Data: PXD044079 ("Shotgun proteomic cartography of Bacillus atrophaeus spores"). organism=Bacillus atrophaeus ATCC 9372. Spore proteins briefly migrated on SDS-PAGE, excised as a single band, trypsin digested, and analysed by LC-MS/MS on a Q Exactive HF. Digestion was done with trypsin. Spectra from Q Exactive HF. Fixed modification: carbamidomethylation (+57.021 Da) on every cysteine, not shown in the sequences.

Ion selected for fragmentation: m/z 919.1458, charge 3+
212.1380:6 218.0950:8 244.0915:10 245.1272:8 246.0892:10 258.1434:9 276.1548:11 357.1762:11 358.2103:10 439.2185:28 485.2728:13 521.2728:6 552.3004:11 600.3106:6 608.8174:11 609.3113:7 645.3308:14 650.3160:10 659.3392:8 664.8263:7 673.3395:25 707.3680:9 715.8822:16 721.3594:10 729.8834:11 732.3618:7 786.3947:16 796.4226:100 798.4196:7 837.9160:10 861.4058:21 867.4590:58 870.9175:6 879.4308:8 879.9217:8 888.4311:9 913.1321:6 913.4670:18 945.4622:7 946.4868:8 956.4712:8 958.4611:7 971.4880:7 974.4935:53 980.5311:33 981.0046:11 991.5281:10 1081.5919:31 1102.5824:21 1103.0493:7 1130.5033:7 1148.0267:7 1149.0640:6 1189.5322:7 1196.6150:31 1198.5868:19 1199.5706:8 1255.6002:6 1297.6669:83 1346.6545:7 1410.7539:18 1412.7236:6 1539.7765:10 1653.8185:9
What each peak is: 212.1380 = b2-H2O+; 244.0915 = internal-NE; 245.1272 = internal-PF; 258.1434 = y2-H2O+; 276.1548 = y2+; 357.1762 = internal-NEI; 358.2103 = internal-PFL; 439.2185 = y3+; 485.2728 = internal-EIKN; 521.2728 = internal-PFLY; 552.3004 = y4+; 600.3106 = b10-NH3++; 608.8174 = b10++; 645.3308 = b5+; 650.3160 = internal-PFLYE; 664.8263 = b11-NH3++; 673.3395 = b11++; 721.3594 = b12-NH3++; 729.8834 = b12++; 732.3618 = b6+; 796.4226 = y6+; 837.9160 = b14++; 861.4058 = b7+; 867.4590 = y7+; 879.4308 = b15-H2O++; 879.9217 = b15-NH3++; 888.4311 = b15++; 913.1321 = precursor-H2O+++; 913.4670 = precursor-NH3+++; 956.4712 = b8-H2O+; 971.4880 = b17-H2O++; 974.4935 = b8+; 980.5311 = y8+; 1081.5919 = y9+; 1102.5824 = b9+; 1196.6150 = y10+; 1297.6669 = y11+; 1410.7539 = y12+; 1539.7765 = y13+; 1653.8185 = y14+
ID: KTTQWSEIKNEITDTLAPFLYEK
Certainty: 99%
Theoretical neutral mass: 2754.4116 Da
Mass error: +1.4 ppm
Matched intensity: 79%
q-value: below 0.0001
Protein's organism: Bacillus atrophaeus
Order not shown by the fragments: K1-W5, P18-F19, E22-K23